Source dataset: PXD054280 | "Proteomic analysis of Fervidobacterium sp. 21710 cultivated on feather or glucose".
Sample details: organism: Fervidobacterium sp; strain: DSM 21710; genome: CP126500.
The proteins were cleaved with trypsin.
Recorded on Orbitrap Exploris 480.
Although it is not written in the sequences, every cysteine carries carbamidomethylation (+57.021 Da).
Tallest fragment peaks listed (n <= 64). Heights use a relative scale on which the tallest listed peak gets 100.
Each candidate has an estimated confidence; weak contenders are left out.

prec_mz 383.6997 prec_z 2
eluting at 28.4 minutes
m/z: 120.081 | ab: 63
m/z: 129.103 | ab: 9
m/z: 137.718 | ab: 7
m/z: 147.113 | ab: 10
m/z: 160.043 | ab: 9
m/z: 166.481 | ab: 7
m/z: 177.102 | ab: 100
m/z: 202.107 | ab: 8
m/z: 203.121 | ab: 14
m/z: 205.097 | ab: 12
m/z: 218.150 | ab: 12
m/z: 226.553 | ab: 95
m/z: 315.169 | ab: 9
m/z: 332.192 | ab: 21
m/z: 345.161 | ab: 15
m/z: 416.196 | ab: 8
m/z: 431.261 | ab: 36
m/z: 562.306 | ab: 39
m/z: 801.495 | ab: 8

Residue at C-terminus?
Lysine (K)

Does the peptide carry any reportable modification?
None.

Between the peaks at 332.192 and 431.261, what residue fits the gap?
Gap 99.069: valine (V), residue mass 99.068.

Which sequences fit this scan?
GFMVNAK, firm, 99%

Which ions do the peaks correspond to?
- Imm-F, 120.081
- y1-H2O+, 129.103
- y1+, 147.113
- a2+, 177.102
- b2+, 205.097
- y2+, 218.150
- y3-NH3+, 315.169
- y3+, 332.192
- int. MVN, 345.161
- int. MVNA, 416.196
- y4+, 431.261
- y5+, 562.306

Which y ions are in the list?
y1, y2, y3, y4 and y5.

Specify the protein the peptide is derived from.
Sugar ABC transporter substrate-binding protein (JM64_02025, A0A172T1T5, Fervidobacterium pennivorans), residues 284 to 290; it is shared, with other genes numbering 4.

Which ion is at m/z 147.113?
Identity of m/z 147.113: y1+ - the last residue (K), charge 1+.

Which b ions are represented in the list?
b2.